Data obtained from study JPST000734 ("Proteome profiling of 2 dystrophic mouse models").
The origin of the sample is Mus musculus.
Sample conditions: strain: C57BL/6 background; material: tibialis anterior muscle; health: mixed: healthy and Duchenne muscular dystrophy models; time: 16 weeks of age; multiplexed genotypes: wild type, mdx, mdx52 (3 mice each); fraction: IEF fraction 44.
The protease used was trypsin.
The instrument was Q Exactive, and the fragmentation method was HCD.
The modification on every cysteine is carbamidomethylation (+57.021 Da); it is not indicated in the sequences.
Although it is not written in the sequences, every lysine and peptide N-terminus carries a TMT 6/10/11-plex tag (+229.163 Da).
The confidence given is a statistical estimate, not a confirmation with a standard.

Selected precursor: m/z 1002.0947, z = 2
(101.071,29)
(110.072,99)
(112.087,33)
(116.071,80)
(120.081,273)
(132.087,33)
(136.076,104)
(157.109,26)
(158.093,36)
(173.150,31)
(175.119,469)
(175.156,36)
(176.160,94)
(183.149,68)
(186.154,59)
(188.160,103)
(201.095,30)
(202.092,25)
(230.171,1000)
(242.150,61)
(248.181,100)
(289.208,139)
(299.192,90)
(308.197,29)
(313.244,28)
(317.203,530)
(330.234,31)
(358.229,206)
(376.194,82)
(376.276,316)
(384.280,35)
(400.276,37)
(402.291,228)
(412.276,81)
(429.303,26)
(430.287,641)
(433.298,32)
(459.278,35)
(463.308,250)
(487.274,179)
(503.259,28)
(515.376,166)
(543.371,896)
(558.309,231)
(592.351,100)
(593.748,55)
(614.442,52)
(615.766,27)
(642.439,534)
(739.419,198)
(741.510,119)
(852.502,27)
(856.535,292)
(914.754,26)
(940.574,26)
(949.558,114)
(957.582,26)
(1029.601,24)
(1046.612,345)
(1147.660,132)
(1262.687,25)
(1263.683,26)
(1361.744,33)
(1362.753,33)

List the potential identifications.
{"SILVVDTPPIFESK": 0.99}

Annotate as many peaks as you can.
whole tag = 230.17, b3 = 543.37, b2 = 430.29, b4 = 642.44, b1 = 317.20, y7 = 1046.61, y1 = 376.28, b6 = 856.54, Imm-F = 120.08, y2 = 463.31, a2 = 402.29, y4 = 739.42, a3 = 515.38, a1 = 289.21, y8 = 1147.66, b5 = 741.51, y6 = 949.56, y3 = 592.35, b2-H2O = 412.28, a4 = 614.44, y10 isotope = 1362.75, y10 = 1361.74, int PPI = 308.20, y5 = 852.50, y9 isotope = 1263.68, b7 = 957.58, y9 = 1262.69